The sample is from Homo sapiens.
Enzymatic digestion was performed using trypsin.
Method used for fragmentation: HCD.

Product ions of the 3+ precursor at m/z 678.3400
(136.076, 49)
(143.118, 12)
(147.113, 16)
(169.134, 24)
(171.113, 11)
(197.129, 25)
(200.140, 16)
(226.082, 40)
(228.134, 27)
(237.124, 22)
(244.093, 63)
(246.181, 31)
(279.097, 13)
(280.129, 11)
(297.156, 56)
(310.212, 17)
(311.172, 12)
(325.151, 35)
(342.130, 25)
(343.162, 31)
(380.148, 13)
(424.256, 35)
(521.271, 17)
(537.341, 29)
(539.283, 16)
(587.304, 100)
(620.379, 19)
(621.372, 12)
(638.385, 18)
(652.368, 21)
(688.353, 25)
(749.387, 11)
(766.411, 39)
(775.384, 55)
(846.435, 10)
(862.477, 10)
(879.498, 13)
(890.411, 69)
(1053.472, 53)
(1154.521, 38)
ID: Q(deam)NVPVINITYDSTPEDVK
Reliability: tentative
Alternative assignments: QN(deam)VPVINITYDSTPEDVK - tentative
Taxon: Homo sapiens
Neutral mass: 2031.998 Da
Annotation under the best match: 136.08 is imm Y | 147.11 is y1+ | 169.13 is internal VP-CO | 197.13 is internal VP | 200.14 is internal IN-CO | 226.08 is b2-H2O+ | 228.13 is internal IN | 244.09 is b2+ | 246.18 is y2+ | 279.10 is internal YD | 310.21 is internal PVI | 311.17 is internal NVP | 325.15 is b3-H2O+ | 342.13 is internal PED | 343.16 is b3+ | 380.15 is internal TYD | 424.26 is internal PVIN | 521.27 is b5-H2O+ | 537.34 is internal PVINI | 539.28 is b5+ | 587.30 is y5+ | 638.39 is internal PVINIT | 652.37 is b6+ | 688.35 is y6+ | 749.39 is b7-NH3+ | 766.41 is b7+ | 775.38 is y7+ | 879.50 is b8+ | 890.41 is y8+ | 1053.47 is y9+ | 1154.52 is y10+